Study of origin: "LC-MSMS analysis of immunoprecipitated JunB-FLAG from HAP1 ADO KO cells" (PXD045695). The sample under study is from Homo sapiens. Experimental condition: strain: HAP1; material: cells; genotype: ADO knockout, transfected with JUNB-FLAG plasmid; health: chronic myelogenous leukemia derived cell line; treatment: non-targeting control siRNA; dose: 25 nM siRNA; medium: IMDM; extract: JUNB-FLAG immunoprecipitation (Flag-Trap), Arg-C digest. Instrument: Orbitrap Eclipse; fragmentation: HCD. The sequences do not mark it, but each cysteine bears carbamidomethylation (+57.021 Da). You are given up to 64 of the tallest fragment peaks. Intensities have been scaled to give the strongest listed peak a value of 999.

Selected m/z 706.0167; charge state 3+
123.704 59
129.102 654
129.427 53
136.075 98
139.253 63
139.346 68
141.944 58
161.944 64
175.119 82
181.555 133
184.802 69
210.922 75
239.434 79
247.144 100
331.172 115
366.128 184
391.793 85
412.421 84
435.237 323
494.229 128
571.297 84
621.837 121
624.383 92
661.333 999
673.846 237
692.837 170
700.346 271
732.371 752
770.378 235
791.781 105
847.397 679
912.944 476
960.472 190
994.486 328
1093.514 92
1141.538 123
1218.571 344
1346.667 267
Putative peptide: KYSDYIKGSNLDAPEPYR 99%
PTMs: none
Chemical formula: C95H142N24O31
Calculated monoisotopic mass: 2115.0273 Da
Precursor mass error: +0.5 ppm
Intensity explained: 70%
Bond coverage: 11 of 17
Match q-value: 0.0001
Taxon: Homo sapiens
Measured neutral mass: 2115.028 Da
Residues whose order the peaks leave open: S3-D4, Y5-I6, G8-N10, P14-E15, P16-Y17
Peak labels:
  136.075 Y immonium
  175.119 y1
  331.172 y5(2+)
  435.237 y3
  494.229 b4
  661.333 y5
  673.846 y12(2+)
  692.837 b12(2+)
  700.346 prec-NH3(3+)
  732.371 y6
  770.378 b6
  847.397 y7
  912.944 y16(2+)
  960.472 y8
  994.486 y17(2+)
  1218.571 y11
  1346.667 y12